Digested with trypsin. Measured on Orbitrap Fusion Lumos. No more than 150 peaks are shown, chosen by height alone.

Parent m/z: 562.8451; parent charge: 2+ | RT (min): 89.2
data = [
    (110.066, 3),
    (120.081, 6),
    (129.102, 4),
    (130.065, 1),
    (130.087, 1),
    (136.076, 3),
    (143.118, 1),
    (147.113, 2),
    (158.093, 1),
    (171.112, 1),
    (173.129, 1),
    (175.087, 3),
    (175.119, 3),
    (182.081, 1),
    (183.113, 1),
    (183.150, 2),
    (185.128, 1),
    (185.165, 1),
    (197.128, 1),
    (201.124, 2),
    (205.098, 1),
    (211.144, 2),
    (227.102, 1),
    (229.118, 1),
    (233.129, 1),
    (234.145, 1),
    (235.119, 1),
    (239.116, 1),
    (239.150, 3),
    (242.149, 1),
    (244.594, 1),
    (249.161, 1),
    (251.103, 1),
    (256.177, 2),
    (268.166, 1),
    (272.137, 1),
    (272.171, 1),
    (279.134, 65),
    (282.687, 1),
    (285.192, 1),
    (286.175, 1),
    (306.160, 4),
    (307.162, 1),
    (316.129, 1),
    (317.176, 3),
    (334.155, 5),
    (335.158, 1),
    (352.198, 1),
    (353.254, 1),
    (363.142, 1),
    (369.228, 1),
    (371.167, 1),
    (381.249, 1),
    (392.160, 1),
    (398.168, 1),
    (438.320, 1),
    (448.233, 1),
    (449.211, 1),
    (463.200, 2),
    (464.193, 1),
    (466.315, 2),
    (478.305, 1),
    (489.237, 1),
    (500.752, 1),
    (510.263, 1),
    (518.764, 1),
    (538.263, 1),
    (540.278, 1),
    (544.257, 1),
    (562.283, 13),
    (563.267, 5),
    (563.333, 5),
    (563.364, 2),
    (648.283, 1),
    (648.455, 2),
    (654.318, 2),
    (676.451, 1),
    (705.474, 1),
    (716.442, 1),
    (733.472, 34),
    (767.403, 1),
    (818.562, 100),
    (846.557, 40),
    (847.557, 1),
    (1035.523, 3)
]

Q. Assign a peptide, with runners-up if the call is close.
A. VRPLPIGIPY
Reliability: 0.99

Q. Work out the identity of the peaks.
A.
* 136.076 = Y immonium
* 143.118 = int. IG-CO
* 171.112 = int. IG
* 182.081 = y1
* 183.150 = int. PL-CO
* 211.144 = int. PL
* 239.150 = b2-NH3
* 256.177 = b2
* 268.166 = int. PIG
* 279.134 = y2
* 381.249 = int. LPIG
* 438.320 = a4
* 466.315 = b4
* 478.305 = int. PLPIG
* 648.455 = a6
* 676.451 = b6
* 705.474 = a7
* 716.442 = b7-NH3
* 733.472 = b7
* 818.562 = a8
* 846.557 = b8
* 847.557 = b8 M+1